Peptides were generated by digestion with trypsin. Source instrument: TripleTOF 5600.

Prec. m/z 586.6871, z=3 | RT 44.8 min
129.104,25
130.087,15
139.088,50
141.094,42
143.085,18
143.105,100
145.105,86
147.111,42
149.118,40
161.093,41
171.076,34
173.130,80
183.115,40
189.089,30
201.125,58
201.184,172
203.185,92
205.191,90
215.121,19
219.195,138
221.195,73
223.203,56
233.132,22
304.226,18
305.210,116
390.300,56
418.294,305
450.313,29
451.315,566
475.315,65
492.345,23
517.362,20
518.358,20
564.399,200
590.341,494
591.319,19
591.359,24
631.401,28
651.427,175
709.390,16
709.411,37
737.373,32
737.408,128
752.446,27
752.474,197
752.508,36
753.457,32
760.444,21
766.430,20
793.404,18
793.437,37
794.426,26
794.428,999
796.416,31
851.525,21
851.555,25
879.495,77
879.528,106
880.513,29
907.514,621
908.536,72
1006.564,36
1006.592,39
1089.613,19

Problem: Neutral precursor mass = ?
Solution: 1757.039 Da, which is the difference m/z − 1.00728 multiplied by 3.

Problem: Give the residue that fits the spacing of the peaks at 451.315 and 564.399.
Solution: The residue matching the gap of 113.084 is leucine or isoleucine (L/I), residue mass 113.084.

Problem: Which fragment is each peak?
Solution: y1 +K(+304.21) 451.32, y2 +L 564.40, y3 +S 651.43, y4 +T 752.47, b1 +(+304.21)-I 418.29, b2 +G 475.32, b3 +D 590.34, b4 +F 737.41, b5 +G 794.43, b6 +L 907.51, b8-H2O 1089.61, a1 390.30, a4 709.41, a5 766.43, prec++ 879.53, cleaved tag 305.21

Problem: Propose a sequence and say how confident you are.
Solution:
1. (+304.21)-IGDFGLVTSLK(+304.21) (99%)

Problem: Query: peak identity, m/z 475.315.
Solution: Peak m/z 475.315 -> b2: the first 2 residues (IG), charge 1+.

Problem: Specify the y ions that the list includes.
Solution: y1, y2, y3 and y4.